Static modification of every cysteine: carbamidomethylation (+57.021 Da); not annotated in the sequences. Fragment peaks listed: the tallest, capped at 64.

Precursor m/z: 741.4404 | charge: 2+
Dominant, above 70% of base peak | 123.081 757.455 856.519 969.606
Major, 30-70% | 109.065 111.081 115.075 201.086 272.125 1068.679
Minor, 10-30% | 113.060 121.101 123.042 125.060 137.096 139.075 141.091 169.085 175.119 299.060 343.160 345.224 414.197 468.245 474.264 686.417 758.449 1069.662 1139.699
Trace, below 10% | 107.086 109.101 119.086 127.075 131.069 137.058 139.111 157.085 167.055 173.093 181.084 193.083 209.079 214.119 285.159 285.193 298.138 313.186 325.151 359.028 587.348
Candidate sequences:
1. AEAAAVLVAVLEAVR (confidence 99%)
Modified residues: none | Calculated mass: 1480.8613 Da | Precursor error: +3.3 ppm | Share of listed intensity explained: 53% | Backbone bonds with an ion: 12 of 14 | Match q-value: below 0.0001 | Protein's organism: Chlamydomonas reinhardtii
Peak assignments: 173.093: a2; 175.119: y1; 201.086: b2; 214.119: int(AAA); 272.125: b3; 313.186: int(AAAV); 325.151: b4-H2O; 343.160: b4; 345.224: y3; 414.197: b5; 474.264: y4; 587.348: y5; 686.417: y6; 757.455: y7; 856.519: y8; 969.606: y9; 1068.679: y10; 1139.699: y11

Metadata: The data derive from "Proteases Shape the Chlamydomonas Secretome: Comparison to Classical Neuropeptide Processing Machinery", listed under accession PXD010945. The sample is from Chlamydomonas reinhardtii. Sample details: material: soluble secretome of mating gametes; extract: SDS-PAGE gel slice, tryptic digest. The sample was digested using trypsin. Note that the instrument was Orbitrap Fusion.